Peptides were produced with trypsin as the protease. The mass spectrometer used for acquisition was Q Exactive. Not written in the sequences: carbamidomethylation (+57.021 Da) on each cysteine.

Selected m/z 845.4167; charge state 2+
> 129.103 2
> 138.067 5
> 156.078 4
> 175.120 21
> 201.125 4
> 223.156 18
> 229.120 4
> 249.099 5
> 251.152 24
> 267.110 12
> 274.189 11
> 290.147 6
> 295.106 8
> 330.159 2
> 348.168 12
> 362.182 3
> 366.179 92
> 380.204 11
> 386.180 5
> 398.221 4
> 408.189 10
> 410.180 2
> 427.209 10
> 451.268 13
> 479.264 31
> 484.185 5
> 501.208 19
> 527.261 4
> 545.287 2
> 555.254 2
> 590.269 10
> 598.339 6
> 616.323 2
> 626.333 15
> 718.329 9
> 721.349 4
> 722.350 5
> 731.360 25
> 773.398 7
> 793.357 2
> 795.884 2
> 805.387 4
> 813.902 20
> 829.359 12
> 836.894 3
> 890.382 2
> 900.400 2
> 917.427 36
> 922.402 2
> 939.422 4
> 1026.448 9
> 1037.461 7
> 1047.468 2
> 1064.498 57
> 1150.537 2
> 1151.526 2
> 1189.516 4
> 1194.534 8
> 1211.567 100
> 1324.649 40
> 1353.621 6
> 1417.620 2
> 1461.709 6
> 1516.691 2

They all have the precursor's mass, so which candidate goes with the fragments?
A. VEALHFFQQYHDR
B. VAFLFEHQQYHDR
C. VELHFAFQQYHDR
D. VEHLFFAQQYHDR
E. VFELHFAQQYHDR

D, VEHLFFAQQYHDR.

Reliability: confident, 99%
Assigned peaks:
1211.567 → y9
366.179 → b3
1064.498 → y8
1324.649 → y10
917.427 → y7
479.264 → b4
731.360 → y11^2
251.152 → internal HL
175.120 → y1
223.156 → internal HL-CO
626.333 → b5
451.268 → a4
829.359 → y6-NH3
348.168 → b3-H2O
267.110 → internal EH
427.209 → y3
590.269 → y4
718.329 → y5
1194.534 → y9-NH3
773.398 → b6
1461.709 → y11
290.147 → y2
598.339 → a5
722.350 → y11-H2O^2
249.099 → internal EH-H2O
229.120 → b2
201.125 → a2
398.221 → internal HLF
527.261 → internal EHLF
836.894 → p-NH3^2
1047.468 → y8-NH3
795.884 → y12^2
900.400 → y7-NH3
545.287 → internal HLFF
410.180 → y3-NH3